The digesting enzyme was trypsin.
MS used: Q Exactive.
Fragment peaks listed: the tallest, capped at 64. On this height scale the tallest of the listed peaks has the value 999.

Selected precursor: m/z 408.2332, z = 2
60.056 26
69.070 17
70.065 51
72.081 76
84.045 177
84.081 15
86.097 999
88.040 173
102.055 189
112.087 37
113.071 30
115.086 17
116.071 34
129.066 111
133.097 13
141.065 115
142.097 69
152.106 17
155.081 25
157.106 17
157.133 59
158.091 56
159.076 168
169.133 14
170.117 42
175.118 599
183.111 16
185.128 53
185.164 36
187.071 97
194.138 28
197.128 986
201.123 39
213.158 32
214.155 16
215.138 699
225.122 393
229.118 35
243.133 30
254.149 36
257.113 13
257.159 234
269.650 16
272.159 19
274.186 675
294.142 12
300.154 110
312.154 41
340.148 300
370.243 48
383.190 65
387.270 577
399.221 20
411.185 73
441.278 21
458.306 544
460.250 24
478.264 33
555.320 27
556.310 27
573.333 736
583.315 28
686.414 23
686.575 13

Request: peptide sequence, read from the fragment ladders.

The neutral mass calculated from the precursor m/z 408.2332 and charge 2+ is 814.452 Da.

y ladder from the C-terminus, baseline water + proton = 19.018:
y1 175.118: +156.100 = R
y2 274.186: +99.068 = V
y3 387.270: +113.084 = L/I
y4 458.306: +71.036 = A
y5 573.333: +115.027 = D
y6 686.414: +113.081 = L/I
Final y -> MH+: 129.05 = E

matched_peptide = ELDAIVR; calculated_mass = 814.455 Da. The masses do not tell L from I, so that choice is not read from the ladders.

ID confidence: 0.99
Identified fragments:
immonium V: 72.08
immonium E-H2O: 84.05
immonium L/I: 86.10
immonium D: 88.04
a1: 102.06
immonium R-NH3: 112.09
y1-H2O: 157.11
int. AI-CO: 157.13
y1-NH3: 158.09
int. DA-CO: 159.08
y1: 175.12
int. AI: 185.13
int. IV-CO: 185.16
int. DA: 187.07
int. LD-CO: 201.12
int. IV: 213.16
a2: 215.14
b2-H2O: 225.12
int. LD: 229.12
b2: 243.13
y2-NH3: 257.16
y2: 274.19
int. LDA: 300.15
b3-H2O: 340.15
y3-NH3: 370.24
y3: 387.27
int. DAIV: 399.22
b4-H2O: 411.19
y4-NH3: 441.28
y4: 458.31
y5-H2O: 555.32
y5-NH3: 556.31
y5: 573.33
y6: 686.41